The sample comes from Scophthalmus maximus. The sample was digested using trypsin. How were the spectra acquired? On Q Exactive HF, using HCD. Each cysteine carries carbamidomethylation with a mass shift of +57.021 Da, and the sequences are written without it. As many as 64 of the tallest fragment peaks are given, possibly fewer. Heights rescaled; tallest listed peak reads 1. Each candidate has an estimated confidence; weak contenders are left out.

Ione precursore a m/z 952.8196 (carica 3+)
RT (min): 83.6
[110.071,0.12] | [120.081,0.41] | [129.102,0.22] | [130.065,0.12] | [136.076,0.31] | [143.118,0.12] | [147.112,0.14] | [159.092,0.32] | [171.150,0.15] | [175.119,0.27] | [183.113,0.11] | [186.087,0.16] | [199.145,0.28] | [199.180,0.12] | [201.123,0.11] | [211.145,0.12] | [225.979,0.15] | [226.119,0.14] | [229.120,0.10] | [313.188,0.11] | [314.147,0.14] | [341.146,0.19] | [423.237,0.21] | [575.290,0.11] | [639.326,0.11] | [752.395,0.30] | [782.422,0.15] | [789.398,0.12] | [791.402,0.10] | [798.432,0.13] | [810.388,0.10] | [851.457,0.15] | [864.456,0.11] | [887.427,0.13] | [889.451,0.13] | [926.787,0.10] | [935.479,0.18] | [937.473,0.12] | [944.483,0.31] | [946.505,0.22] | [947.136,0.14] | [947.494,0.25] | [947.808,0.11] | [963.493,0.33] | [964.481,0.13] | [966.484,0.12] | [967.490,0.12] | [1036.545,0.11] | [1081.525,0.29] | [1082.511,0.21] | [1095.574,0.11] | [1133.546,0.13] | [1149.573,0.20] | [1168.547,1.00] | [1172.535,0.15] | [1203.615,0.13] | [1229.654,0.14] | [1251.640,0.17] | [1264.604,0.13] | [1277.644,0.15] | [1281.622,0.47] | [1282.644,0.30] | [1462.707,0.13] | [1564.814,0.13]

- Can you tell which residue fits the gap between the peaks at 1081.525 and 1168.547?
  Gap of 87.022 observed, consistent with residue mass 87.032 for serine (S).

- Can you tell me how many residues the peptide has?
  Number of residues: 26.

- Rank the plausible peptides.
  VVVGGPGSFYWQGQLISDDVSEIFTR, 90%

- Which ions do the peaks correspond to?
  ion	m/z
Imm-F	120.081
Imm-Y	136.076
Imm-W	159.092
a2	171.150
y1	175.119
int IS-18	183.113
int QG	186.087
b2	199.145
int IS	201.123
int VVGG	313.188
int QGQ	314.147
y3	423.237
y6	752.395
b9-18	782.422
y7	851.457
p-17(3+)	947.136
b10	963.493
y8	966.484
y8 M+1	967.490
y9	1081.525
b11	1149.573
y10	1168.547
y11-17	1264.604
b12	1277.644
y11	1281.622
b14	1462.707

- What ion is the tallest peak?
  The ion at m/z 1168.547 is y10, corresponding to the last 10 residues (SDDVSEIFTR), charge 1+.

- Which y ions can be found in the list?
  y1, y3, y6, y7, y8, y9, y10 and y11.

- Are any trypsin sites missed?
  None.